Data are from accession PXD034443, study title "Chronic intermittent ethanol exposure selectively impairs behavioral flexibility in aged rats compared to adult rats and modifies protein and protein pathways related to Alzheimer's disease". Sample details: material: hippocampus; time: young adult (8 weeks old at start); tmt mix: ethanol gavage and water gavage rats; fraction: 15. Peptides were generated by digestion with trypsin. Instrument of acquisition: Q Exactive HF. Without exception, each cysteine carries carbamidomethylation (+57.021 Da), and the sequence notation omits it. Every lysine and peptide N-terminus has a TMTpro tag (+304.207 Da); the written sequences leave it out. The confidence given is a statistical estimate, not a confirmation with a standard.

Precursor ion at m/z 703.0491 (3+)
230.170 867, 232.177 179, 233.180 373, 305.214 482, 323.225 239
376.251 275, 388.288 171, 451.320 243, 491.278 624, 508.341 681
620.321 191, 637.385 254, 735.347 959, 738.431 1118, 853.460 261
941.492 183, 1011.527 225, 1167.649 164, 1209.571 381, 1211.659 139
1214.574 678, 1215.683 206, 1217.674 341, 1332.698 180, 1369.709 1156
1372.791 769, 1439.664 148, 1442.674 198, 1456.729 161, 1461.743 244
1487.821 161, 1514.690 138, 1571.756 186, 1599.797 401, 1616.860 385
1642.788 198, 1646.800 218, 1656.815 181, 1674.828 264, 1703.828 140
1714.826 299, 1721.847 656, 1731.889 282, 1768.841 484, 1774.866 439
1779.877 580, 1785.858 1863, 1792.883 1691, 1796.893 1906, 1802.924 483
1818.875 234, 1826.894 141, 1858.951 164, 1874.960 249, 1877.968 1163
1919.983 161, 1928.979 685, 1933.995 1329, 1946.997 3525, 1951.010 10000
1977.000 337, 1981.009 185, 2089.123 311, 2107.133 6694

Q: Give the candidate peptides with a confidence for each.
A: ADEDKSDTEGK
Estimated probability: 99%

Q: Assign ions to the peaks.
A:
mz,ion
451.320,y1 +K
508.341,y2 +G
637.385,y3 +E
738.431,y4 +T
853.460,y5 +D
1372.791,y7 +KS
1487.821,y8 +D
1616.860,y9 +E
1731.889,y10 +D
376.251,b1 +A
491.278,b2 +D
620.321,b3 +E
735.347,b4 +D
1167.649,b5 +K
1369.709,b7 +SD
1599.797,b9 +TE
1656.815,b10 +G
2107.133,precursor
305.214,cleaved tag

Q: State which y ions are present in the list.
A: y1, y2, y3, y4, y5, y7, y8, y9 and y10.